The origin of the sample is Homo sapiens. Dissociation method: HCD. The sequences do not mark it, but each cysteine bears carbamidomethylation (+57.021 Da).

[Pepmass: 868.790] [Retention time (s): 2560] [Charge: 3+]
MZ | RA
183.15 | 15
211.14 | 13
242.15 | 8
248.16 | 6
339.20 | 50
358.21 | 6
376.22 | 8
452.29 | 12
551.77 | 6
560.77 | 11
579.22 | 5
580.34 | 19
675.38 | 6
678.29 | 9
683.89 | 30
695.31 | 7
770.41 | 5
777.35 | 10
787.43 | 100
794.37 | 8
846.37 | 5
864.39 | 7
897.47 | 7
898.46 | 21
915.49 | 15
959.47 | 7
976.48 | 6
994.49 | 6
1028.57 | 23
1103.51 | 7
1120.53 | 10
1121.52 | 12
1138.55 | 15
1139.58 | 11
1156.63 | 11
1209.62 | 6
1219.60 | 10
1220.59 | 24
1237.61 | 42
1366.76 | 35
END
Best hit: QGSADHVVSISGVPLQLQPNSIQTK picked at isotope +1, probability 90%
Mods: none
Monoisotopic mass: 2602.3715 Da
Intensity explained: 94%
Backbone bonds with an ion: 11 of 24
From protein: Natural killer cell receptor 2B4 (CD244, Q9BZW8)
Location: 23-47
Neutral mass: 2603.348 Da (M+1 peak)
Interpreted peaks: 183.15 [int(PL-CO)]; 211.14 [int(PL)]; 242.15 [int(LQ)]; 248.16 [y2]; 339.20 [int(PLQ)]; 358.21 [y3-H2O]; 376.22 [y3]; 452.29 [int(PLQL)]; 560.77 [b12-H2O 2+]; 579.22 [b6-NH3]; 580.34 [int(PLQLQ)]; 675.38 [y12-NH3 2+]; 678.29 [b7-NH3]; 683.89 [y12 2+]; 695.31 [b7]; 770.41 [y7-NH3]; 777.35 [b8-NH3]; 787.43 [y7]; 794.37 [b8]; 864.39 [b9-NH3]; 897.47 [y8-H2O]; 898.46 [y8-NH3]; 915.49 [y8]; 976.48 [b10-H2O]; 994.49 [b10]; 1028.57 [y9]; 1120.53 [b12-H2O]; 1121.52 [b12-NH3]; 1138.55 [b12]; 1156.63 [y10]; 1209.62 [a13]; 1219.60 [b13-H2O]; 1220.59 [b13-NH3]; 1237.61 [b13]; 1366.76 [y12]